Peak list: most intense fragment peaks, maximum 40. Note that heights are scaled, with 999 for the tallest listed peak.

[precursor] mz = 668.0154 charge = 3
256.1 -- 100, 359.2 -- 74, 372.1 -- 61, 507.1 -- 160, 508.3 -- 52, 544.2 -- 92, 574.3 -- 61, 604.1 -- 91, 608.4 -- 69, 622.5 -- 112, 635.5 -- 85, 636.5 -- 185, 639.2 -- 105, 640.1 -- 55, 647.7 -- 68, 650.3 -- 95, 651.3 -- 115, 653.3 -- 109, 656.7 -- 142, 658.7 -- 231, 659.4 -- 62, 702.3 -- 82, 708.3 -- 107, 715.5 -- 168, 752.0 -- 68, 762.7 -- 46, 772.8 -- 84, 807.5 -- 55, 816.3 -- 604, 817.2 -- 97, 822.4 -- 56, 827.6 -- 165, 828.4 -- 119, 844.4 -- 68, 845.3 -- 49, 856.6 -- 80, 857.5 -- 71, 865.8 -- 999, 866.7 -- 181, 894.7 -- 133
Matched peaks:
| m/z | ion |
|---|---|
| 359.2 | y3 |
| 702.3 | y6 |
| 658.7 | y12^2 |
| 772.8 | y14^2 |
| 816.3 | y15^2 |
| 865.8 | y16^2 |
| 372.1 | b3 |
| 574.3 | b5 |
| 651.3 | b12^2 |
| 708.3 | b13^2 |
| 822.4 | b15^2 |
| 856.6 | y16-18^2 |
| 256.1 | b2-17 |
| 659.4 | a6 |
Peptide call: [Carbamidomethyl]-SKVSDLTQAANKNNDALR [0.45]; or SK[Carbamidomethyl]VSDLTQAANKNNDALR [0.25]
Positional isomers that this scan does not fully resolve.

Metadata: Derived from Mus musculus. Soleus muscle proteins, apparently split into soluble and insoluble fractions, tryptic digestion, LC-MS/MS data-dependent acquisition on LTQ Orbitrap Elite; Mascot search against UniProt, 1% FDR; label-free quantification in Progenesis. The protease here was trypsin. Measured on LTQ Orbitrap Elite (CID). The fragment scans are low resolution (about ±0.5 m/z).